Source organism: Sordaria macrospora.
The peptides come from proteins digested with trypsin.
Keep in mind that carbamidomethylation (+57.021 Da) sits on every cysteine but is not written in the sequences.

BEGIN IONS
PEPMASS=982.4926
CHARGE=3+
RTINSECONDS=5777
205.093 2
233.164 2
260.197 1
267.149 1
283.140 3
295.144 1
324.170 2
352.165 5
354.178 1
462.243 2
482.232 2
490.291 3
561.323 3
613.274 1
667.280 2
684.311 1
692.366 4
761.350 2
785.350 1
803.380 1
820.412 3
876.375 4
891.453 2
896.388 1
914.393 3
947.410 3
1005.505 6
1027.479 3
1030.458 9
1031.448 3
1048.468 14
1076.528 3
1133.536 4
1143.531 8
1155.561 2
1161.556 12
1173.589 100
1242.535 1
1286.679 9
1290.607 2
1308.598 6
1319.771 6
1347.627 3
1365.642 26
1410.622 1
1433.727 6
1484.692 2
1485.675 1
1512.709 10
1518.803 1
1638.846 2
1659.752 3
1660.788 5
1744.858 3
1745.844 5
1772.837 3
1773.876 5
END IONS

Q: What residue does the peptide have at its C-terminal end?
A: K, lysine.

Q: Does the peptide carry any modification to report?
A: No, none.

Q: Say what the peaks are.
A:
y2+	260.197
internal FF-CO	267.149
internal PAN	283.140
internal FF	295.144
internal FGF	352.165
internal PANA	354.178
b4+	462.243
internal PANAQ	482.232
y4+	490.291
y5+	561.323
internal PANAQM	613.274
y6+	692.366
b7+	761.350
y7-NH3+	803.380
y7+	820.412
b8+	876.375
y8+	891.453
b9+	947.410
y9+	1005.505
b10-H2O+	1030.458
b10-NH3+	1031.448
b10+	1048.468
y10+	1076.528
b11-H2O+	1143.531
y11-H2O+	1155.561
b11+	1161.556
y11+	1173.589
y12+	1286.679
b12-H2O+	1290.607
b12+	1308.598
b13-H2O+	1347.627
b13+	1365.642
y13+	1433.727
b14+	1512.709
b15+	1659.752
a16+	1744.858
b16+	1772.837

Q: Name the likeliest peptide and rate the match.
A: SAFRPSDDATIFGFFIPANAQMATELK
Match confidence: 99%

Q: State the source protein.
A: Glycoside hydrolase family 125 protein (SMACR_04773, A0A8S9A6F4), residues 338 to 364.

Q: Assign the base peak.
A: Ion: y11+. m/z: 1173.589. Corresponds to the last 11 residues (PANAQMATELK), charge 1+.